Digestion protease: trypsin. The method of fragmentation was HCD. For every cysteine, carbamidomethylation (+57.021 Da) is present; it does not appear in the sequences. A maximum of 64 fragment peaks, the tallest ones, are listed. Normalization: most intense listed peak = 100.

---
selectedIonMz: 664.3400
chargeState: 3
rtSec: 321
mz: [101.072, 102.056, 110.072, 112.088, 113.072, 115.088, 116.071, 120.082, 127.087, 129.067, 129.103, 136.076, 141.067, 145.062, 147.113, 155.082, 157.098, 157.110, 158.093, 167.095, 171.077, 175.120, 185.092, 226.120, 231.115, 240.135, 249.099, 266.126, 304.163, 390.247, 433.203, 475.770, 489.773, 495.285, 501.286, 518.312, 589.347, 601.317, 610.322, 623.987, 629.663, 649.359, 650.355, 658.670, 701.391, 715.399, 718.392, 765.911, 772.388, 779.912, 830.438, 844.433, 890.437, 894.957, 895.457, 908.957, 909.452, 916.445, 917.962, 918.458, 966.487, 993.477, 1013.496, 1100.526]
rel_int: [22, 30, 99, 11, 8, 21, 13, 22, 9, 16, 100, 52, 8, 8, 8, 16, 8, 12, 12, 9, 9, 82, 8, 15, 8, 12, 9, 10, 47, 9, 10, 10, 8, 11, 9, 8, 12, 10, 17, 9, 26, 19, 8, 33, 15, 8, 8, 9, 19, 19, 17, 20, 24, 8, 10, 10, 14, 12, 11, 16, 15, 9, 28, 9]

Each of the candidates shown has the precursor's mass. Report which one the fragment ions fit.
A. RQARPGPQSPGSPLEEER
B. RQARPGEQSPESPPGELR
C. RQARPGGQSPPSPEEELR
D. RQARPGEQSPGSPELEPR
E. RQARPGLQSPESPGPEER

A, sequence RQARPGPQSPGSPLEEER.

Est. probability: 0.99
Ions assigned: y1 = 175.120, y2 = 304.163, precursor-NH3³⁺ = 658.670, Imm-E = 102.056, y9 = 1013.496, Imm-Q = 101.072, b16²⁺ = 844.433, b15²⁺ = 779.912, b6-NH3 = 649.359, y6 = 772.388, b12²⁺ = 610.322, y17²⁺+i = 918.458, y17-NH3²⁺ = 909.452, y8 = 916.445, y1-NH3 = 158.093, y1-H2O = 157.110, y17²⁺ = 917.962, Imm-R-NH3 = 112.088, b4-NH3 = 495.285, b17²⁺ = 908.957, y3 = 433.203, b12-H2O²⁺ = 601.317, y10 = 1100.526, b9²⁺ = 489.773